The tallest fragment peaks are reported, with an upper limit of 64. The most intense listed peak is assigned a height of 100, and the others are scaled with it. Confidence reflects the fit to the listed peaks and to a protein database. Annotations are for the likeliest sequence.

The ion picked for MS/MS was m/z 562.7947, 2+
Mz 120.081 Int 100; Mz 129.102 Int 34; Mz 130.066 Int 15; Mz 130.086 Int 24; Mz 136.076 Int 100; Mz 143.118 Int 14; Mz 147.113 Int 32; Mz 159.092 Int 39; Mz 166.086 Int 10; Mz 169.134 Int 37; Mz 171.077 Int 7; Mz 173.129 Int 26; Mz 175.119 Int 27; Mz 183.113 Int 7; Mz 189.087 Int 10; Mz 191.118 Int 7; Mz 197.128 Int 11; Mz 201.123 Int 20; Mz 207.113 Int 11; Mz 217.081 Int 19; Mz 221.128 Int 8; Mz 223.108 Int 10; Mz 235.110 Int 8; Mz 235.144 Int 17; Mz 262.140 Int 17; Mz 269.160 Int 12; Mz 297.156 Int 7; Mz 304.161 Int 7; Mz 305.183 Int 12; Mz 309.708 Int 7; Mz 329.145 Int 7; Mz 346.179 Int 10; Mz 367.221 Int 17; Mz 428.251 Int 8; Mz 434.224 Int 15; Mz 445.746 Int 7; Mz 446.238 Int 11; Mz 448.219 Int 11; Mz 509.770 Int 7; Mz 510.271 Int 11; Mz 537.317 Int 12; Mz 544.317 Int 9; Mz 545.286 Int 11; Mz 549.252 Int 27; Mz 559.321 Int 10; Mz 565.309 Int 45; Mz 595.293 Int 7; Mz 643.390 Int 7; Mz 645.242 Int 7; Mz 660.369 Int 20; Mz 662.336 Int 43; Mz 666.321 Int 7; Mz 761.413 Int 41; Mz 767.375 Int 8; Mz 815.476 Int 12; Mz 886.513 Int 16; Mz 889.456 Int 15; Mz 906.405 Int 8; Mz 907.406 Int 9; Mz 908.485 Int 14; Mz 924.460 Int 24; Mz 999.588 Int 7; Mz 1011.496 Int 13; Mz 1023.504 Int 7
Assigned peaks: 147.113: y1 +K, 305.183: y3 +SA, 434.224: y4 +E, 549.252: y5 +N[Deamidated], 662.336: y6 +L, 924.460: y8 +YV, 1011.496: y9 +S, 201.123: b2 +LS, 129.102: y1-H2O, 130.086: y1-NH3, 183.113: b2-H2O, 346.179: b3-H2O, 173.129: a2, 136.076: immonium Y
Candidate sequences:
1) LSYVLN[Deamidated]ESAK - almost certain, 98%
PTMs: deamidation on N6
Elemental formula: C50H81N11O18
Error: -1.1 ppm
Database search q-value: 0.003
Observed mass: 1123.575 Da
Order taken from the database: Y3-V4, S8-A9

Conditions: Sample conditions: organism: Metallosphaera javensis; material: whole cells; treatment: none (host monoculture). Digestion protease: trypsin. Mass spectrometer: Orbitrap Exploris 480. Fragmentation method: HCD.